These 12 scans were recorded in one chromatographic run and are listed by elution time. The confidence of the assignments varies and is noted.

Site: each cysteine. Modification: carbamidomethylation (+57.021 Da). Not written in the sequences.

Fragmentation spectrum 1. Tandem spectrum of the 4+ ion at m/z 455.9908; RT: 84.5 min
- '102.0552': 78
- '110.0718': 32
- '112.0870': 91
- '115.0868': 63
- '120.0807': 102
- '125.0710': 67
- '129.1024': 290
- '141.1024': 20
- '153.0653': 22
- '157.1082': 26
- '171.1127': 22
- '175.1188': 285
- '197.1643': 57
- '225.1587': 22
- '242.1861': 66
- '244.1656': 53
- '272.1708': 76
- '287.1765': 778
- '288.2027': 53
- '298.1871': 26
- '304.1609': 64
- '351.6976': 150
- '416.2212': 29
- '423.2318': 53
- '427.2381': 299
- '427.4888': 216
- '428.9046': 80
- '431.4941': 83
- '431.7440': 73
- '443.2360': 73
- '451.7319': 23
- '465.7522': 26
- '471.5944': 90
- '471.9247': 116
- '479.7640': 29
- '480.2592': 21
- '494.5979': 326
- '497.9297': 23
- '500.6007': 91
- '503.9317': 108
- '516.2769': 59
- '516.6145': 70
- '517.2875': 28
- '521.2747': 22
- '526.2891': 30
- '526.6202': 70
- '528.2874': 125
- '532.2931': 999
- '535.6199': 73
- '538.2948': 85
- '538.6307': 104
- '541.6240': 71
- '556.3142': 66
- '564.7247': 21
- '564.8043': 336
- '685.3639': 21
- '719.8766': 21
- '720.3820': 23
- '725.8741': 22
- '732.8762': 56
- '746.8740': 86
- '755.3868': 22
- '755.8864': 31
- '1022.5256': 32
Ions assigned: 175.1188 = y1 +R, 304.1609 = y2 +E, 287.1765 = y4(2+) +LR, 351.6976 = y5(2+) +E, 416.2212 = y6(2+) +E, 465.7522 = y7(2+) +V, 516.2769 = y8(2+) +T, 564.8043 = y9(2+) +P, 428.9046 = y10(3+) +R, 471.5944 = y11(3+) +Q, 242.1861 = b2 +KL, 157.1082 = y1-H2O, 443.2360 = y3-NH3, 556.3142 = y4-NH3, 685.3639 = y5-NH3, 225.1587 = b2-NH3, 298.1871 = b5-H3PO4(2+), 431.4941 = p-H3PO4(4+), 451.7319 = p-NH3(4+), 102.0552 = imm(E), 112.0870 = imm(R-NH3), 431.7440 = p-H3PO4(4+) isotope, 471.9247 = y11(3+) isotope
Sequences that fit:
- KLS[Phospho]QRPTVEELRER 99%
Bonds covered: 11 of 13
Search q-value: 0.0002

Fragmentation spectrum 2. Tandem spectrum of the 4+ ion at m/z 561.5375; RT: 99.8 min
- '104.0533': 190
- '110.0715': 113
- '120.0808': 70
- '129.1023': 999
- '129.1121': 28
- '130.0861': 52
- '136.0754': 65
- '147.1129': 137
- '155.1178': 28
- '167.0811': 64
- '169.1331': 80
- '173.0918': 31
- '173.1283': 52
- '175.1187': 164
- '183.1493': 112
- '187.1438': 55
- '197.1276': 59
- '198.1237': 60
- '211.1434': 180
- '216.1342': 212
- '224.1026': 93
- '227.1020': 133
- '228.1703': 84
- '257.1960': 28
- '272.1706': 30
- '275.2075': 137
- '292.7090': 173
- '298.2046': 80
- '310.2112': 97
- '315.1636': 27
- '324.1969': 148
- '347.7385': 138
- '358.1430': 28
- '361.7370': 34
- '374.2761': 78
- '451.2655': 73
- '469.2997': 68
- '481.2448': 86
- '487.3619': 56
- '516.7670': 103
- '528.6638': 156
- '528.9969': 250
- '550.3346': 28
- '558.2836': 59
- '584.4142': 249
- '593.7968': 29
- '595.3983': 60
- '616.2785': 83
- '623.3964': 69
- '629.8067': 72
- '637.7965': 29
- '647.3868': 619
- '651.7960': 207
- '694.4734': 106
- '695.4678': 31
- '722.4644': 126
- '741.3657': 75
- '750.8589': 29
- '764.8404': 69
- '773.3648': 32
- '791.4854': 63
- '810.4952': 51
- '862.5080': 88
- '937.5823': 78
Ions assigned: 147.1129 = y1 +K, 275.2075 = y2 +K, 374.2761 = y3 +V, 487.3619 = y4 +L, 584.4142 = y5 +P, 292.7090 = y5(2+), 173.0918 = b2 +AT, 616.2785 = b12(2+), 651.7960 = b13(2+) +A, 764.8404 = b15(2+) +PE, 129.1023 = y1-H2O, 130.0861 = y1-NH3, 257.1960 = y2-H2O, 310.2112 = int. PLV, 358.1430 = int. PEM, 104.0533 = imm(M), 110.0715 = imm(H)
Sequences that fit:
- ATS[Phospho]PSKSVAHGQAPEMPLVKK 60%
- ATSPS[Phospho]KSVAHGQAPEMPLVKK 15%
- ATSPSKS[Phospho]VAHGQAPEMPLVKK 15%
The site of the modification is ambiguous.

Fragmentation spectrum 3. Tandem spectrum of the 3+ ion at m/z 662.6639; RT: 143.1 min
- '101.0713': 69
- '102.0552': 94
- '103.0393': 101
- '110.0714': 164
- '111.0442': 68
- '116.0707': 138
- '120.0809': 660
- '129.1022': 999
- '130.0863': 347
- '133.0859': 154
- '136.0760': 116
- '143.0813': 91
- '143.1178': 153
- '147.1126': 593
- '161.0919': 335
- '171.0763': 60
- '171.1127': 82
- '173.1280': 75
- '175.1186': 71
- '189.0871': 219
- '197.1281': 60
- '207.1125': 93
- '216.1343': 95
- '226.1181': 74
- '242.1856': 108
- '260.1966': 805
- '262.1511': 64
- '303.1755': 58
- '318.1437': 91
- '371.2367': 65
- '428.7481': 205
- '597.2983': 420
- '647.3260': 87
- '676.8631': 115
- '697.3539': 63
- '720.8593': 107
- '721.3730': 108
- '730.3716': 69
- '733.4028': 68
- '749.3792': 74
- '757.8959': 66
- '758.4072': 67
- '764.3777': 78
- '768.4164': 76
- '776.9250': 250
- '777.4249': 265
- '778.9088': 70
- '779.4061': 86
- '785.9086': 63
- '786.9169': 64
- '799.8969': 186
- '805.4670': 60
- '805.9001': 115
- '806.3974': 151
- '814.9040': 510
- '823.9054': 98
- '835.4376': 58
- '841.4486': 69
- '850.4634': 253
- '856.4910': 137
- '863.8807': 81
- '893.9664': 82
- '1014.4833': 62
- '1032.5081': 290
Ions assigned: 147.1126 = y1 +K, 260.1966 = y2 +L, 856.4910 = y7, 428.7481 = y7(2+), 189.0871 = b2 +TS, 779.4061 = b7, 129.1022 = y1-H2O, 130.0863 = y1-NH3, 242.1856 = y2-H2O, 676.8631 = y12-H3PO4(2+), 733.4028 = y13-H3PO4(2+), 776.9250 = y14-H3PO4(2+), 850.4634 = y15-H3PO4(2+), 171.0763 = b2-H2O, 318.1437 = b3-H2O, 1032.5081 = b10-H3PO4, 814.9040 = b15-H3PO4(2+), 161.0919 = a2, 597.2983 = int. PRVED, 102.0552 = imm(E), 120.0809 = imm(F), 777.4249 = y14-H3PO4(2+) isotope
Sequences that fit:
- TSFSLSRPSS[Phospho]PRVEDLK 85%
- TSFSLSRPS[Phospho]SPRVEDLK 10%
The site of the modification is ambiguous.
Bonds covered: 5 of 16

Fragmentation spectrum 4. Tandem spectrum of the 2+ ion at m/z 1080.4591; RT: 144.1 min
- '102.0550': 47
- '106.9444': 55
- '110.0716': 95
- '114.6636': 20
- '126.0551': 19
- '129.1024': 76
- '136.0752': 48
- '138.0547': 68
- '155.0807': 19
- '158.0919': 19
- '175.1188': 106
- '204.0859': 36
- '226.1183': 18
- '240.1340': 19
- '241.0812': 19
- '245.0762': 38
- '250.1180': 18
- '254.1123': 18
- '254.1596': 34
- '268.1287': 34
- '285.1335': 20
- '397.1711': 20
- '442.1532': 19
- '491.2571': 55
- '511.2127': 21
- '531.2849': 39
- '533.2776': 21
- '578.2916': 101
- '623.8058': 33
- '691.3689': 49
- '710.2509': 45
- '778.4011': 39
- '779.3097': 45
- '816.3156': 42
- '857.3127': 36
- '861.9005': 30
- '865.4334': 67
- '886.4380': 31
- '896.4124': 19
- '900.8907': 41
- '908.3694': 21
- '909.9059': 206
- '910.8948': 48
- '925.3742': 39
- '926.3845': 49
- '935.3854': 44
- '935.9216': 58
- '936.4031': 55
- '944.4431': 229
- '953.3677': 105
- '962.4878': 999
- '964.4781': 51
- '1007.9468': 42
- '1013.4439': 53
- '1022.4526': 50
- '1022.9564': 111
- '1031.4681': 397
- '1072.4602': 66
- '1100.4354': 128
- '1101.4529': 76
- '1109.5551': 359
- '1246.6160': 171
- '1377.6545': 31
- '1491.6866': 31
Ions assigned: 175.1188 = y1 +R, 491.2571 = y4 +SQT, 578.2916 = y5 +S, 691.3689 = y6 +I, 778.4011 = y7 +S, 865.4334 = y8 +S, 962.4878 = y9 +P, 1109.5551 = y10 +F, 1246.6160 = y11 +H, 623.8058 = y11(2+), 1377.6545 = y12 +M, 1491.6866 = y13 +N, 158.0919 = y1-NH3, 944.4431 = y17-H3PO4(2+), 254.1123 = b3-H2O, 816.3156 = b8-H3PO4, 953.3677 = b9-H3PO4, 1100.4354 = b10-H3PO4, 1031.4681 = p-H3PO4(2+), 285.1335 = int. HF, 102.0550 = imm(E), 110.0716 = imm(H)
Sequences that fit:
- SSPS[Phospho]TENMHFPSSISSQTR 30%
- SSPST[Phospho]ENMHFPSSISSQTR 25%
- S[Phospho]SPSTENMHFPSSISSQTR 25%
- SS[Phospho]PSTENMHFPSSISSQTR 15%
The site of the modification is ambiguous.

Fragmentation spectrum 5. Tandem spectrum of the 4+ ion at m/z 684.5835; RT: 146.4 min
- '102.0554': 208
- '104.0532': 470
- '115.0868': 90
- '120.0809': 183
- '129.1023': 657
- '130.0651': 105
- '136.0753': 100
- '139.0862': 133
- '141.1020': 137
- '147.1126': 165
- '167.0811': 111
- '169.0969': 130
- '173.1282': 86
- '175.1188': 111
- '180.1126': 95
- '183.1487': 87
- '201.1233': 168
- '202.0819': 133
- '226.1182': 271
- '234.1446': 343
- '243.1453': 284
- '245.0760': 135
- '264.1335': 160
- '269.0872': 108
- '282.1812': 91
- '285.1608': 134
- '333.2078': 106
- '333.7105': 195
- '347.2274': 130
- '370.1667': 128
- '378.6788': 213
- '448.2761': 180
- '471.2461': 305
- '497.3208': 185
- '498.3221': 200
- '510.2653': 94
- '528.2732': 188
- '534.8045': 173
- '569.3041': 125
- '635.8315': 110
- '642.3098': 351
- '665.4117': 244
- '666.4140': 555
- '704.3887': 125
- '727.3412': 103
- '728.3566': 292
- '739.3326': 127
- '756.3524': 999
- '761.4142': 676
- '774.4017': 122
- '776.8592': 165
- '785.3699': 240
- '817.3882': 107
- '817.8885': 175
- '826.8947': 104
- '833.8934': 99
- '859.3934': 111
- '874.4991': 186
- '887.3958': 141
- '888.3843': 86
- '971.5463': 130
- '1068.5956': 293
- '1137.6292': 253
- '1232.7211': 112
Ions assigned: 147.1126 = y1 +K, 234.1446 = y2 +S, 347.2274 = y3 +I, 448.2761 = y4 +T, 704.3887 = y7 +GAQ, 761.4142 = y8 +G, 874.4991 = y9 +L, 971.5463 = y10 +P, 1068.5956 = y11 +P, 534.8045 = y11(2+), 471.2461 = b4, 642.3098 = b6 +GN, 756.3524 = b7 +N, 378.6788 = b7(2+), 887.3958 = b8 +M, 129.1023 = y1-H2O, 1137.6292 = y12-H3PO4, 739.3326 = b7-NH3, 370.1667 = b7-NH3(2+), 785.3699 = b15-H3PO4(2+), 833.8934 = b16-H3PO4(2+), 728.3566 = a7, 859.3934 = a8, 173.1282 = int. IS-CO, 201.1233 = int. IS, 202.0819 = int. NS, 243.1453 = int. NK, 104.0532 = imm(M)
Sequences that fit:
- RGAWGNNMNSGLNKS[Phospho]PPLGGAQTISK 50%
- RGAWGNNMNS[Phospho]GLNKSPPLGGAQTISK 50%
The site of the modification is ambiguous.

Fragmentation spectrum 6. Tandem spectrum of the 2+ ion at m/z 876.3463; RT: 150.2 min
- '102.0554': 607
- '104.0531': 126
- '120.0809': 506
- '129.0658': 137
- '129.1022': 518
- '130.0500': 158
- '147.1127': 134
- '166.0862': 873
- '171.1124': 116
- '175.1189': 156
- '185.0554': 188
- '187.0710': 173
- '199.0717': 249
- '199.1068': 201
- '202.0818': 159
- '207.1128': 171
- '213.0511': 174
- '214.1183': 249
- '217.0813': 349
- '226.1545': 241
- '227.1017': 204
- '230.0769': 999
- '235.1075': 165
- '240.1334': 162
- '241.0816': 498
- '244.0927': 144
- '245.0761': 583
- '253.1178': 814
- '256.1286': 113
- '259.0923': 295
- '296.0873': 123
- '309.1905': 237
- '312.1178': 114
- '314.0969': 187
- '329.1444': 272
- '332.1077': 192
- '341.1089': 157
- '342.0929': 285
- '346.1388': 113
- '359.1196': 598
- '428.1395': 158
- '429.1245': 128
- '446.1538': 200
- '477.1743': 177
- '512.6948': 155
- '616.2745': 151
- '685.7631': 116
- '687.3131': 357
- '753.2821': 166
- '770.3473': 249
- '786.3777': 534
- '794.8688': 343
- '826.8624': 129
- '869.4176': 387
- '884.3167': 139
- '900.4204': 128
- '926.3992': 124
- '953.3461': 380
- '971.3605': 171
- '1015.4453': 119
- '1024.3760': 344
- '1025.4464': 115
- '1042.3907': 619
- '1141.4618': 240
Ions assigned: 166.0862 = y1 +F, 253.1178 = y2 +S, 753.2821 = b7, 884.3167 = b8 +M, 971.3605 = b9 +S, 1042.3907 = b10 +A, 1141.4618 = b11 +V, 685.7631 = b13(2+) +ND, 235.1075 = y2-H2O, 953.3461 = b9-H2O, 477.1743 = b9-H2O(2+), 1024.3760 = b10-H2O, 512.6948 = b10-H2O(2+), 314.0969 = int. DES-H2O, 329.1444 = int. VND, 332.1077 = int. DES, 341.1089 = int. NDE-H2O, 359.1196 = int. NDE, 446.1538 = int. NDES, 616.2745 = int. PKGDMS, 102.0554 = imm(E), 104.0531 = imm(M), 120.0809 = imm(F)
Sequences that fit:
- SST[Phospho]PKGDMSAVNDESF 65%
- SS[Phospho]TPKGDMSAVNDESF 25%
- S[Phospho]STPKGDMSAVNDESF 5%
The site of the modification is ambiguous.

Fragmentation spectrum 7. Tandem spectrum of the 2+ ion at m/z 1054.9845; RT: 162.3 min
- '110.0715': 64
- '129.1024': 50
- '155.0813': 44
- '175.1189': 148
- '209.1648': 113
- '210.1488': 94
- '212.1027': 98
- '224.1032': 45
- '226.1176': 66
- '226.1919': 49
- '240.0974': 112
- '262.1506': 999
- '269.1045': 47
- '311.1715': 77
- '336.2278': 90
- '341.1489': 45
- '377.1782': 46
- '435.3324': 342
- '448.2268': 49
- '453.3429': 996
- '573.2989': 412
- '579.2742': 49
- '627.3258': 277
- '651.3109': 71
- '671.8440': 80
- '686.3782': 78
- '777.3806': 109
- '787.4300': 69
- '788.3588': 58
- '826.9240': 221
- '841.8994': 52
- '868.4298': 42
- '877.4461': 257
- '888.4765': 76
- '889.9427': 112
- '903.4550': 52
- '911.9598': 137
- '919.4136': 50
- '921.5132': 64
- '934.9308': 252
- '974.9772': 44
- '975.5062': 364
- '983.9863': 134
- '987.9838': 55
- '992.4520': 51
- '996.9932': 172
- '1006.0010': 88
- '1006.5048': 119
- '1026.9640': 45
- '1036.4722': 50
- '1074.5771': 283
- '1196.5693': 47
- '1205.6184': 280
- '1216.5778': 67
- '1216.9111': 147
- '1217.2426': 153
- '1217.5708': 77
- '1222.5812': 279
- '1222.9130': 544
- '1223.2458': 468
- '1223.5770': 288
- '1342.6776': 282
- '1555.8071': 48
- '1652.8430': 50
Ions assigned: 175.1189 = y1 +R, 262.1506 = y2 +S, 377.1782 = y3 +D, 573.2989 = y5 +PV, 686.3782 = y6 +L, 787.4300 = y7 +T, 888.4765 = y8 +T, 975.5062 = y9 +S, 1074.5771 = y10 +V, 1205.6184 = y11 +M, 1342.6776 = y12 +H, 671.8440 = y12(2+), 1652.8430 = y15 +PNV, 826.9240 = y15(2+), 877.4461 = y16(2+) +T, 911.9598 = y17-H3PO4(2+), 1006.0010 = p-H3PO4(2+), 311.1715 = int. PNV, 448.2268 = int. PNVH, 579.2742 = int. PNVHM, 110.0715 = imm(H), 1006.5048 = p-H3PO4(2+) isotope
Sequences that fit:
- STS[Phospho]TPNVHMVSTTLPVDSR 60%
- S[Phospho]TSTPNVHMVSTTLPVDSR 25%
- STST[Phospho]PNVHMVSTTLPVDSR 10%
The site of the modification is ambiguous.

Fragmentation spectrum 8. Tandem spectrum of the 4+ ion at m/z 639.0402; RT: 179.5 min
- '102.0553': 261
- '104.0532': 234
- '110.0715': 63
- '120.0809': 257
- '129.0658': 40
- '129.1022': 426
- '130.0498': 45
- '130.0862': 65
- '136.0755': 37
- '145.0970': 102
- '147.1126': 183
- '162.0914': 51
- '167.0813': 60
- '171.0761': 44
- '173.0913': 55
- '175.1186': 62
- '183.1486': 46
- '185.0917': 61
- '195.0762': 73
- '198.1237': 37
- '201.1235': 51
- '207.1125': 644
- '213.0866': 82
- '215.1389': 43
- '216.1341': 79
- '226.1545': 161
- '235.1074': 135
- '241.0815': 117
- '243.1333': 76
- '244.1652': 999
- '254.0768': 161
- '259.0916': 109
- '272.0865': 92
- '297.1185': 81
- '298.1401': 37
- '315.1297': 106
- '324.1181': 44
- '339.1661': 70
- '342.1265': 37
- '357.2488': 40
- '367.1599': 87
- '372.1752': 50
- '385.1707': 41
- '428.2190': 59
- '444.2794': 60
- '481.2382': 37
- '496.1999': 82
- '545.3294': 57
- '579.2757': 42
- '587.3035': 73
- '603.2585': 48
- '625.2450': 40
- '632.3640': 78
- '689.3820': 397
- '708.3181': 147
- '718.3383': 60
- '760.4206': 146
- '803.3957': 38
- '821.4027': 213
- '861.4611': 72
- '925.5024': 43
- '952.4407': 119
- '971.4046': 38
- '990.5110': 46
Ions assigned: 147.1126 = y1 +K, 244.1652 = y2 +P, 357.2488 = y3 +I, 444.2794 = y4 +S, 545.3294 = y5 +T, 632.3640 = y6 +S, 689.3820 = y7 +G, 760.4206 = y8 +A, 861.4611 = y9 +T, 990.5110 = y10 +E, 235.1074 = b2 +SF, 579.2757 = b5 +SKE, 708.3181 = b6 +E, 821.4027 = b7 +L, 952.4407 = b8 +M, 129.1022 = y1-H2O, 130.0862 = y1-NH3, 226.1545 = y2-H2O, 803.3957 = b7-H2O, 207.1125 = a2, 129.0658 = int. AG, 145.0970 = int. TA-CO, 173.0913 = int. TA, 198.1237 = int. SK-H2O, 201.1235 = int. SI, 215.1389 = int. EL-CO, 216.1341 = int. SK, 241.0815 = int. EE-H2O, 243.1333 = int. EL, 259.0916 = int. EE, 372.1752 = int. EEL, 102.0553 = imm(E), 104.0532 = imm(M), 120.0809 = imm(F)
Sequences that fit:
- SFSKEELMSS[Phospho]DLEETAGSTSIPK 50%
- SFSKEELMS[Phospho]SDLEETAGSTSIPK 50%
The site of the modification is ambiguous.

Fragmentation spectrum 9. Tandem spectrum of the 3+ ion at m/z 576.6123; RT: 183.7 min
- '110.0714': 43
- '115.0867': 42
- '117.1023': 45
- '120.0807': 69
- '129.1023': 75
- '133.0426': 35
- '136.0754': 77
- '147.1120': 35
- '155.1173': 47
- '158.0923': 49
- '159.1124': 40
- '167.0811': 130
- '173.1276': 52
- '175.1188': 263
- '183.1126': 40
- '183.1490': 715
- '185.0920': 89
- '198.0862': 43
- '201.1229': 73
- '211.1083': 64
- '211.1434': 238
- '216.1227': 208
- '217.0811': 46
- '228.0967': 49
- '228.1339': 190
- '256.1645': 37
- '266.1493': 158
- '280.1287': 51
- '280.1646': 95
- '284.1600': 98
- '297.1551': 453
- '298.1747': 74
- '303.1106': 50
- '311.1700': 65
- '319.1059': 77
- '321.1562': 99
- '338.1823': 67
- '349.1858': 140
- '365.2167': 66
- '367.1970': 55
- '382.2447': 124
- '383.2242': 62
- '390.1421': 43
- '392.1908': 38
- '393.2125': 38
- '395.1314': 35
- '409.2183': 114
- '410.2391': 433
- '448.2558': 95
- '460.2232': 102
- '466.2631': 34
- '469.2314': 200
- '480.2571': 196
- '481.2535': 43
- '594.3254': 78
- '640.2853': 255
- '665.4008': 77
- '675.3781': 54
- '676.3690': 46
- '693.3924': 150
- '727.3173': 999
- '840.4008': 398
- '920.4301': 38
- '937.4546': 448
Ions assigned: 175.1188 = y1 +R, 338.1823 = y2 +Y, 409.2183 = y3 +A, 480.2571 = y4 +A, 640.2853 = y5 +C, 727.3173 = y6 +S, 840.4008 = y7 +L, 937.4546 = y8 +P, 469.2314 = y8(2+), 228.1339 = b2 +VQ, 395.1314 = b3 +S[Phospho], 158.0923 = y1-NH3, 321.1562 = y2-NH3, 392.1908 = y3-NH3, 920.4301 = y8-NH3, 460.2232 = y8-H2O(2+), 211.1083 = b2-NH3, 297.1551 = b3-H3PO4, 410.2391 = b4-H3PO4, 594.3254 = b6-H3PO4, 693.3924 = b7-H3PO4, 167.0811 = int. PS-H2O, 173.1276 = int. LS-CO, 183.1126 = int. LS-H2O, 183.1490 = int. LP-CO, 185.0920 = int. PS, 201.1229 = int. LS, 211.1434 = int. LP, 266.1493 = int. PSV-H2O, 280.1646 = int. LPS-H2O, 284.1600 = int. PSV, 298.1747 = int. LPS, 303.1106 = int. CAA, 319.1059 = int. SCA, 390.1421 = int. SCAA, 133.0426 = imm(C(cam)), 136.0754 = imm(Y)
Sequences that fit:
- VQS[Phospho]LPSVPLSCAAYR 98%
Bonds covered: 10 of 14
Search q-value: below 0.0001

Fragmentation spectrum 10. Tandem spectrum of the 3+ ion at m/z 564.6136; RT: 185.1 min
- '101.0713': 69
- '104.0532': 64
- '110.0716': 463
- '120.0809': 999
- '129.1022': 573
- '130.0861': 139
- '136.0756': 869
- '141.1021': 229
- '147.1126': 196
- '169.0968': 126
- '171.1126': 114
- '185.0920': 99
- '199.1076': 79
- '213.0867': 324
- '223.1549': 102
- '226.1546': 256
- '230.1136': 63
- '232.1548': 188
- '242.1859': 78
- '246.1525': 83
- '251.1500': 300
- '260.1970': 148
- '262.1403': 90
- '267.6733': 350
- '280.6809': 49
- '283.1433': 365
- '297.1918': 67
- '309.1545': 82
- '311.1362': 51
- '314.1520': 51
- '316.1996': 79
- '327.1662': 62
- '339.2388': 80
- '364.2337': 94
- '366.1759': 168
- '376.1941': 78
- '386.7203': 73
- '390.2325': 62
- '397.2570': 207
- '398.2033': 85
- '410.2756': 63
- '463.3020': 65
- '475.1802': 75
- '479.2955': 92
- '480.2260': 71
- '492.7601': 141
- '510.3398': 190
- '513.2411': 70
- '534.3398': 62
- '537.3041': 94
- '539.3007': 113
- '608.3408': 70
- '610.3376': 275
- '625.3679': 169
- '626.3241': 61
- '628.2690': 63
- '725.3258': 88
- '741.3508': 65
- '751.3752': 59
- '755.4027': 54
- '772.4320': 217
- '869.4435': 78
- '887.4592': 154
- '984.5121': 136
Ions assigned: 147.1126 = y1 +K, 260.1970 = y2 +L, 397.2570 = y3 +H, 510.3398 = y4 +L, 625.3679 = y5 +D, 772.4320 = y6 +F, 386.7203 = y6(2+), 887.4592 = y7 +D, 984.5121 = y8 +P, 492.7601 = y8(2+), 169.0968 = b2 +AP, 297.1918 = b3 +K, 410.2756 = b4 +I, 129.1022 = y1-H2O, 130.0861 = y1-NH3, 242.1859 = y2-H2O, 608.3408 = y5-NH3, 755.4027 = y6-NH3, 869.4435 = y7-H2O, 479.2955 = b5-H3PO4, 610.3376 = b6-H3PO4, 141.1021 = a2, 185.0920 = int. PD-CO, 213.0867 = int. PD, 223.1549 = int. LH-CO, 226.1546 = int. PK, 251.1500 = int. LH, 339.2388 = int. PKI, 364.2337 = int. LHL, 366.1759 = int. DLH, 475.1802 = int. PDFD, 513.2411 = int. FDLH, 725.3258 = int. PDFDLH, 104.0532 = imm(M), 110.0716 = imm(H), 120.0809 = imm(F)
Sequences that fit:
- APKIS[Phospho]MPDFDLHLK 99%
Bonds covered: 11 of 13
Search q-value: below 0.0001

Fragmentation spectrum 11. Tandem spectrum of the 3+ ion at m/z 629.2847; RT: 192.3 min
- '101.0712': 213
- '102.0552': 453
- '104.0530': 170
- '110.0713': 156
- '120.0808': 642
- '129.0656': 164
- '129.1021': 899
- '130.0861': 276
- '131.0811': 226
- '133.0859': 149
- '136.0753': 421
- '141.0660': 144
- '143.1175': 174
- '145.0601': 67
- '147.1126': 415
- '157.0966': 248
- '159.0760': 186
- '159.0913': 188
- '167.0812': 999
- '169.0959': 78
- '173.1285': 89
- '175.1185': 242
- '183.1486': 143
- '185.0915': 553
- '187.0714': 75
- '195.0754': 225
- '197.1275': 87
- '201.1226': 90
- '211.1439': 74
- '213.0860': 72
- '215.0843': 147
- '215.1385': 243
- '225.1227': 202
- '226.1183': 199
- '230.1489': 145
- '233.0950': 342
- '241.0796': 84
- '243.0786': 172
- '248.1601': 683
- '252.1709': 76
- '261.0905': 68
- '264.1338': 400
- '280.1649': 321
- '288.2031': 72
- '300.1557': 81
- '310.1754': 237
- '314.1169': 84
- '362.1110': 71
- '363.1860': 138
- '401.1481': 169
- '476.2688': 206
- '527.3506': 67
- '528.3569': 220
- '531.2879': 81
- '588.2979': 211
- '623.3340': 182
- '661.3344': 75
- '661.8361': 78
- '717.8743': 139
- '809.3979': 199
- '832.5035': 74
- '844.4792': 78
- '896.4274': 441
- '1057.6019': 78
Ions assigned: 147.1126 = y1 +K, 248.1601 = y2 +T, 363.1860 = y3 +D, 476.2688 = y4 +L, 623.3340 = y5 +F, 809.3979 = y7 +GE, 896.4274 = y8 +S, 261.0905 = b2 +EM, 129.1021 = y1-H2O, 130.0861 = y1-NH3, 230.1489 = y2-H2O, 588.2979 = y11-H3PO4(2+), 243.0786 = b2-H2O, 314.1169 = b3-H2O, 401.1481 = b4-H2O, 102.0552 = a1, 233.0950 = a2, 362.1110 = int. PPS[Phospho], 104.0530 = imm(M), 120.0808 = imm(F)
Sequences that fit:
- EMASPPS[Phospho]PLSGEFLDTK 85%
- EMAS[Phospho]PPSPLSGEFLDTK 10%
The site of the modification is ambiguous.
Bonds covered: 8 of 16
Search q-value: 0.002

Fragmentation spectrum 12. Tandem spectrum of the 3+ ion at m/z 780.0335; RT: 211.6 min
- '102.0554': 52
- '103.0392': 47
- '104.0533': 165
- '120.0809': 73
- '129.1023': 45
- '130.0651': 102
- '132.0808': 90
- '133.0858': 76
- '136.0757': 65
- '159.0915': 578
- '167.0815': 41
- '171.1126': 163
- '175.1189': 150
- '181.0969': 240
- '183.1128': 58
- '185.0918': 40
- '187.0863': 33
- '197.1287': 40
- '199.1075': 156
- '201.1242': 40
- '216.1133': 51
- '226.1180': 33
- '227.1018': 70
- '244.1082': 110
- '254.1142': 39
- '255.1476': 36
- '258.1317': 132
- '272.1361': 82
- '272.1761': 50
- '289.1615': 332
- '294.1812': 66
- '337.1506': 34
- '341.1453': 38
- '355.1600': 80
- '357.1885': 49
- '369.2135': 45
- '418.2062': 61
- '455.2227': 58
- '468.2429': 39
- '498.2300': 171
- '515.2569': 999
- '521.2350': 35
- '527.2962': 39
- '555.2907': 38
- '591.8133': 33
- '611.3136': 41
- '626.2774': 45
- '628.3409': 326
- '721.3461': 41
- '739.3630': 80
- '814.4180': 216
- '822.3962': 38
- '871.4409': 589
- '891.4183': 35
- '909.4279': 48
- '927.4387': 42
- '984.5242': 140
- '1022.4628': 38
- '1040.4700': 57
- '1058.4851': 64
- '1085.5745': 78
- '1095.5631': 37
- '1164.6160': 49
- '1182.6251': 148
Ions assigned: 175.1189 = y1 +R, 289.1615 = y2 +N, 418.2062 = y3 +E, 515.2569 = y4 +P, 258.1317 = y4(2+), 628.3409 = y5 +L, 814.4180 = y6 +W, 871.4409 = y7 +G, 984.5242 = y8 +L, 1085.5745 = y9 +T, 1182.6251 = y10 +P, 591.8133 = y10(2+), 272.1361 = y2-NH3, 498.2300 = y4-NH3, 611.3136 = y5-NH3, 1164.6160 = y10-H2O, 355.1600 = b4-H3PO4, 626.2774 = b7-H3PO4, 739.3630 = b8-H3PO4, 927.4387 = b10-H3PO4, 1058.4851 = b11-H3PO4, 167.0815 = int. PS-H2O, 171.1126 = int. LG, 181.0969 = int. PT-H2O, 183.1128 = int. SL-H2O, 185.0918 = int. PS, 199.1075 = int. PT, 201.1242 = int. SL, 216.1133 = int. GW-CO, 227.1018 = int. PE, 244.1082 = int. GW, 341.1453 = int. PEN, 369.2135 = int. PTLG, 555.2907 = int. PTLGW, 102.0554 = imm(E), 104.0533 = imm(M), 159.0915 = imm(W)
Sequences that fit:
- GDLS[Phospho]PSSLTSMPTLGWLPENR 45%
- GDLSPSSLTS[Phospho]MPTLGWLPENR 20%
- GDLSPSS[Phospho]LTSMPTLGWLPENR 15%
- GDLSPSSLT[Phospho]SMPTLGWLPENR 10%
The site of the modification is ambiguous.

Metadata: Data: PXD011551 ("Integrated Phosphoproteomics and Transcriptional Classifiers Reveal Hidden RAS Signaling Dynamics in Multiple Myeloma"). Sample: Homo sapiens. Phosphoproteomics of human multiple myeloma cell lines to study RAS-related signaling. Here two lines, MM.1S and AMO-1, are profiled in three biological replicates each, label-free. The sample: health: multiple myeloma; strain: AMO-1; extract: phosphopeptide enrichment (Fe3+-IMAC). Digestion: trypsin. Setup: Q Exactive Plus, HCD.